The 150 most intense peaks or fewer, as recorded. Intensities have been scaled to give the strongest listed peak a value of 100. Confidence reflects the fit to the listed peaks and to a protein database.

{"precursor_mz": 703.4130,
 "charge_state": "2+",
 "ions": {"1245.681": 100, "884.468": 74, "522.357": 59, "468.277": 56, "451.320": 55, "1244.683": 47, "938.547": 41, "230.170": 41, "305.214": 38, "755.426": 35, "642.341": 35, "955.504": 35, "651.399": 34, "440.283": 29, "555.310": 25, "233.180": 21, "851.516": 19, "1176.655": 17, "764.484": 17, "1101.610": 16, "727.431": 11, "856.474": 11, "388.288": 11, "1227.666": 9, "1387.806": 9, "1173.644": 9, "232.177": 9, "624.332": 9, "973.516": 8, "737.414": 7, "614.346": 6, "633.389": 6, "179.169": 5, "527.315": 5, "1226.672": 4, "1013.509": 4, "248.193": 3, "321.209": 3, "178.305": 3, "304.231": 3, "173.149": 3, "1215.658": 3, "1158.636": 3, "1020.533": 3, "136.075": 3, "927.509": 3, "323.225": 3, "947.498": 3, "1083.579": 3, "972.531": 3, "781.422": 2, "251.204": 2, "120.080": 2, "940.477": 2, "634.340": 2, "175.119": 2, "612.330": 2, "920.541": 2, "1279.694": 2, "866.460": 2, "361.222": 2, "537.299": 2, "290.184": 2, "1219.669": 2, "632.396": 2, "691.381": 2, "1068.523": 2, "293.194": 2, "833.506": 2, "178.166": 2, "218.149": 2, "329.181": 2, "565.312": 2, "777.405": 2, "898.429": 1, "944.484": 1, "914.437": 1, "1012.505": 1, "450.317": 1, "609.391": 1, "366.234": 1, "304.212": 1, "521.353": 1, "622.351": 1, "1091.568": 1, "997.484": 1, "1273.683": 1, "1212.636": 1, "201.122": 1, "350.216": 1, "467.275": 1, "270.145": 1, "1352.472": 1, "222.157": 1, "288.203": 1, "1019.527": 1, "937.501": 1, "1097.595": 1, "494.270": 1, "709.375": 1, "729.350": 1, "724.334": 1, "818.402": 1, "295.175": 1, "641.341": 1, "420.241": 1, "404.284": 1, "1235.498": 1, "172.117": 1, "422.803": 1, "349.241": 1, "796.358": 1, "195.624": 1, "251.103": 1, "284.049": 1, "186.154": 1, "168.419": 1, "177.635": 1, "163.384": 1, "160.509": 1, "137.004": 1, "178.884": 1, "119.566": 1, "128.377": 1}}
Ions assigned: 451.320 [y1 +K[+304.2071]] | 522.357 [y2 +A] | 651.399 [y3 +E] | 764.484 [y4 +L] | 851.516 [y5 +S] | 938.547 [y6 +S] | 468.277 [b1 +[+304.2071]-Y] | 555.310 [b2 +S] | 642.341 [b3 +S] | 755.426 [b4 +L] | 884.468 [b5 +E] | 955.504 [b6 +A] | 633.389 [y3-H2O] | 833.506 [y5-H2O] | 920.541 [y6-H2O] | 537.299 [b2-H2O] | 624.332 [b3-H2O] | 737.414 [b4-H2O] | 866.460 [b5-H2O] | 937.501 [b6-H2O] | 440.283 [a1] | 527.315 [a2] | 614.346 [a3] | 727.431 [a4] | 856.474 [a5] | 927.509 [a6] | 201.122 [int. SL] | 136.075 [immonium Y] | 305.214 [whole tag]
Assignment: [+304.2071]-YSSLEAK[+304.2071] 0.99
Modifications: a TMTpro tag on the N-terminus and a TMTpro tag on K7
Molecular formula: C51[13C]14H106N10[15N]4O19
Calculated mass: 1404.8110 Da
Explained intensity: 59%
Cleavages seen: 6 of 6
Protein: TBC1 domain family member 2B (Tbc1d2b, Q3U0J8)
Location: 530-536
Protein's organism: Mus musculus
Observed mass: 1404.811 Da

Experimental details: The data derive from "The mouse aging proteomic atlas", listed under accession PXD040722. In terms of species, the sample is from Mus musculus. The sample: strain: C57BL/6J; genotype: wild type; mixed in run: ages 6, 15, 24 and 30 months. The protein sample was treated with trypsin for digestion. The mass spectrometer was Orbitrap Fusion Lumos.